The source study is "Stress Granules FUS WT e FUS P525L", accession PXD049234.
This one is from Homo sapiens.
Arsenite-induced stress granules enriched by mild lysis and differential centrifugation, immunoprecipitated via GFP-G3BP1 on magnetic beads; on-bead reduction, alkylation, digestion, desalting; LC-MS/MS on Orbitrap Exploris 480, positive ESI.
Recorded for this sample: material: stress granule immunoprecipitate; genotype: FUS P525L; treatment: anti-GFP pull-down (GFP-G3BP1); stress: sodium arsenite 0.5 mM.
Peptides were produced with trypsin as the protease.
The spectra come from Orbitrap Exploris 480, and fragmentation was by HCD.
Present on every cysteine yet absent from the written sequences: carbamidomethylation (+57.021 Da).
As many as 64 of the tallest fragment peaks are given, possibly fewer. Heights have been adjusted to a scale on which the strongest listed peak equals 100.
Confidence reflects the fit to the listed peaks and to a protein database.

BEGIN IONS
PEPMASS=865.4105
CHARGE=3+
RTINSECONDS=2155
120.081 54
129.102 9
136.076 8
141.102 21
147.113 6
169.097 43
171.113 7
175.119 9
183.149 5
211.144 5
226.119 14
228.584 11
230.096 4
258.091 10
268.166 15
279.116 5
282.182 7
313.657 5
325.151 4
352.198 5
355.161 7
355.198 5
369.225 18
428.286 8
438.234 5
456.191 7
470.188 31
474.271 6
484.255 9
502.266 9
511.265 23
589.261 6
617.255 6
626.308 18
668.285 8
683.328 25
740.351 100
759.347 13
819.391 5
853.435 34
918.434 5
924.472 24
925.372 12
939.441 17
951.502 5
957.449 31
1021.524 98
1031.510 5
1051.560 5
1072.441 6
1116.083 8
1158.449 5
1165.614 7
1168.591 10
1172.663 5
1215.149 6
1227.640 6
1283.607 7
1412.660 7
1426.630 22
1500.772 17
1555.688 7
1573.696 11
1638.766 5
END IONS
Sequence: PLGSFPCPTPQEDFPALGGPCPPR
Estimated confidence: 99%
Lower-ranked matches: none
Error: +0.1 ppm; Matched intensity: 83%; Cleavages seen: 16 of 23; From protein: E3 ubiquitin-protein ligase ZNF598 (ZNF598, Q86UK7); Protein positions: 656-679; Protein's organism: Homo sapiens; Measured neutral mass: 2593.210 Da
What each peak is:
- F immonium, 120.081
- internal-PA-CO, 141.102
- internal-PA, 169.097
- internal-LG, 171.113
- y1, 175.119
- a2, 183.149
- b2, 211.144
- internal-PQ, 226.119
- internal-PC-CO, 230.096
- internal-PC, 258.091
- b3, 268.166
- internal-PAL, 282.182
- y5++, 313.657
- y3-NH3, 352.198
- internal-PQE, 355.161
- b4, 355.198
- y3, 369.225
- internal-PCPT, 456.191
- internal-PQED, 470.188
- a5, 474.271
- b5-H2O, 484.255
- b5, 502.266
- y10++, 511.265
- internal-PQEDF, 617.255
- y5, 626.308
- internal-PTPQED, 668.285
- y6, 683.328
- y7, 740.351
- b7, 759.347
- y15++, 819.391
- y8, 853.435
- y17++, 918.434
- y9, 924.472
- b9-H2O, 939.441
- b9, 957.449
- y10, 1021.524
- y11, 1168.591
- y13, 1412.660
- b13, 1426.630
- b14-H2O, 1555.688
- b14, 1573.696